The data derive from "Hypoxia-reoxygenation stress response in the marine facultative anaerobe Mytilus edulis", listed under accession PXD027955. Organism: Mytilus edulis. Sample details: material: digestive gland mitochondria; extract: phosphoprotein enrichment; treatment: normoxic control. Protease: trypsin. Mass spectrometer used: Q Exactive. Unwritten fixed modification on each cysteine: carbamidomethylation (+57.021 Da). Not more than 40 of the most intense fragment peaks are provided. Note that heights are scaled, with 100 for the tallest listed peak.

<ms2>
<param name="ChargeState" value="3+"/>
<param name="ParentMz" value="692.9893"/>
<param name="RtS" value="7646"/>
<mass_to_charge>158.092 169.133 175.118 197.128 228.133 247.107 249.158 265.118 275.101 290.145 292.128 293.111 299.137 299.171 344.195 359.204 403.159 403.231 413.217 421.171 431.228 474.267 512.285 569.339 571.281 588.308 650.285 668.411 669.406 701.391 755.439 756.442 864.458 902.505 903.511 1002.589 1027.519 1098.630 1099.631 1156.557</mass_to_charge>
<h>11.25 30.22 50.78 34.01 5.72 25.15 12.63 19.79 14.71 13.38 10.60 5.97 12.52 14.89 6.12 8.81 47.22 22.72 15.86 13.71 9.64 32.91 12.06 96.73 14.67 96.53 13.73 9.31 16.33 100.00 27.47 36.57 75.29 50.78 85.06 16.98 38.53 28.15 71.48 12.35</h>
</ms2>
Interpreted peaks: y1 +R (175.118); y2 +D (290.145); y3 +L (403.231); y4 +A (474.267); y5 +N (588.308); y6 +L (701.391); y7 +Y (864.458); y8 +Y (1027.519); y9 +E (1156.557); b2 +EY (293.111); b3 +Q (421.171); y1-NH3 (158.092); y5-NH3 (571.281); b2-H2O (275.101); b3-H2O (403.159); a2 (265.118); int(LN) (228.133); int(YQ) (292.128); int(LNA) (299.171)
Possible sequences:
- EYQLNDSAEYYLNALDR (very high, 99%)
Modified residues: none
Formula: C91H133N23O33
Theoretical neutral mass: 2075.9436 Da
Error: +1.2 ppm
Matched intensity: 49%
Cleavages seen: 11 of 16
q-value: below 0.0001
Protein: Guanine nucleotide-binding protein G(i) subunit alpha (MEDL_25129, A0A8S3RSG3)
Observed mass: 2075.946 Da